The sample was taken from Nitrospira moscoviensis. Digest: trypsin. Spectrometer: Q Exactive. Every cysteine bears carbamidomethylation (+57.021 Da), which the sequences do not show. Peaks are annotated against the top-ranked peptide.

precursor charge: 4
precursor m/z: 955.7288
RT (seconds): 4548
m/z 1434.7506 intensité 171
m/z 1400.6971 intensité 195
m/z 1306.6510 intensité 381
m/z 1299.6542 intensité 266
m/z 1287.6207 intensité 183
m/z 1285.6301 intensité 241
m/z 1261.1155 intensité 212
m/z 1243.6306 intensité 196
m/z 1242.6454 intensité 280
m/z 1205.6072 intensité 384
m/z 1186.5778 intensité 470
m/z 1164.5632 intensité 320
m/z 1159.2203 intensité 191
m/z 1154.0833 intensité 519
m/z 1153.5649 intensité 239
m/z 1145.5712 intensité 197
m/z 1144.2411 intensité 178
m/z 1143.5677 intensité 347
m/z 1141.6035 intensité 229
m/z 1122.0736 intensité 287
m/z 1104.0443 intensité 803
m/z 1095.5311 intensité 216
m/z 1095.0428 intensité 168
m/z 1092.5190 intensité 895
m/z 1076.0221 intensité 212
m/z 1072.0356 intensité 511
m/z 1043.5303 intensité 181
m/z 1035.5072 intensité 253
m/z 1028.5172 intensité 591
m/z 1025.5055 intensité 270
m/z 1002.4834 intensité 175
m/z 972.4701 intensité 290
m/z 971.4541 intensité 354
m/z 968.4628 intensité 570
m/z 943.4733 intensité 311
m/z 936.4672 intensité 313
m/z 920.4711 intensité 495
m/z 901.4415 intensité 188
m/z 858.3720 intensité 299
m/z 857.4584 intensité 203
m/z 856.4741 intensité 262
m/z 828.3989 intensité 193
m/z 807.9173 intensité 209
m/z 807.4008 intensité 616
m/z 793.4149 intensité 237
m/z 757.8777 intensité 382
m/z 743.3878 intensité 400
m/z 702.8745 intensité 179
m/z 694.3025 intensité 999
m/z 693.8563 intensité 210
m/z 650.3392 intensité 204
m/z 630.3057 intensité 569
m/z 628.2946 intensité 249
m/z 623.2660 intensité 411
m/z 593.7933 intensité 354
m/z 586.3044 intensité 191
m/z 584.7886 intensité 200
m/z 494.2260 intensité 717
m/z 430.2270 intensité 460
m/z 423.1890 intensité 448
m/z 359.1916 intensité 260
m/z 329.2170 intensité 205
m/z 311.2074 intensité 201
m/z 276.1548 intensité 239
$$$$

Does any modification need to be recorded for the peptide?
Yes, this peptide has oxidation on M33.

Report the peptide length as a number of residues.
35 amino acid residues.

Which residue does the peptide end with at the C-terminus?
K, lysine.

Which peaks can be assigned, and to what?
y(6): 694.3025
y(10): 1092.5190
y(21) 2+: 1104.0443
y(4): 494.2260
y(7): 807.4008
y(10)-CH4SO: 1028.5172
y(18) 2+: 968.4628
y(6)-CH4SO: 630.3057
y(21)-CH4SO 2+: 1072.0356
y(8): 920.4711
b(10): 1186.5778
y(4)-CH4SO: 430.2270
y(3): 423.1890
y(5): 623.2660
y(7)-CH4SO: 743.3878
y(11): 1205.6072
b(13) 2+: 757.8777
y(12): 1306.6510
b(10) 2+: 593.7933
y(32) 3+: 1164.5632
y(18)-CH4SO 2+: 936.4672
y(12)-CH4SO: 1242.6454
b(11): 1299.6542
y(8)-CH4SO: 856.4741
y(3)-CH4SO: 359.1916
y(9): 1035.5072
y(22) 2+: 1153.5649
y(2): 276.1548
y(11)-CH4SO: 1141.6035
y(21)-NH3 2+: 1095.5311
y(24) 2+: 1261.1155
b(12) 2+: 693.8563
b(3): 329.2170
b(11) 2+: 650.3392
b(3)-H2O: 311.2074
b(10)-H2O 2+: 584.7886
b(7): 828.3989
b(5): 586.3044
y(13): 1434.7506
y(21)-H2O 2+: 1095.0428

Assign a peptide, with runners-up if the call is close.
LSKPCQNKTEISQVGTISANNDKTIGDLIAEAM[Oxidation]EK
Confidence in the match: near certain

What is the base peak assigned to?
The signal at m/z 694.3025 corresponds to y(6), namely the last 6 residues (AEAMEK), charge 1+.

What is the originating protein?
Chaperonin GroEL (groEL, A0A0K2G9S5), residues 133 to 167.

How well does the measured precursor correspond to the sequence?
That is an error of -4.4 ppm, since the calculated m/z is 955.7330.

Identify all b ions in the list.
b3, b5, b7, b10, b11, b12 and b13.